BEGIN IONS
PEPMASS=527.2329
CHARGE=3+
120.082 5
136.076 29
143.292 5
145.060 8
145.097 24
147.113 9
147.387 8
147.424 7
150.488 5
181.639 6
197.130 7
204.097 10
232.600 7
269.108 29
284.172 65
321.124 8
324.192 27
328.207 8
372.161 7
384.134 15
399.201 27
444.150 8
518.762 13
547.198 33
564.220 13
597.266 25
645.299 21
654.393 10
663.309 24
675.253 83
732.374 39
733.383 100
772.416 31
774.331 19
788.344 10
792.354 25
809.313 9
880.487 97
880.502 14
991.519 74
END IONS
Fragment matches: y_1+ +K = 147.113 | y_2+ +H = 284.172 | y_3+ +N[Deamidated] = 399.201 | y_5+ +YT = 663.309 | y_6+ +E = 792.354 | b_2+ +MH = 269.108 | b_3+ +D = 384.134 | b_4+ +Y = 547.198 | b_5+ +Q = 675.253 | b_6+ +I = 788.344 | y_5-H2O+ = 645.299 | y_6-H2O+ = 774.331 | imm(Y) = 136.076
Call: MHDYQIEYTN[Deamidated]HK
P(correct): 98%
Chemical formula: C69H98N18O23S
Neutral mass: 1578.677 Da
Stretches of unproven order: M1-H2, Y8-T9

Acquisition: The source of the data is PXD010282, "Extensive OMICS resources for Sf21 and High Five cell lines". The study covers Spodoptera frugiperda and Trichoplusia ni. The sample: strain: High Five; material: cells; extract: tryptic peptides, high pH reversed-phase prefractionated; method: MaxQuant Andromeda peak list, HCD FTMS. The digestion used trypsin. Fragment m/z values are singly charged equivalents where a charge could be assigned, and as recorded otherwise.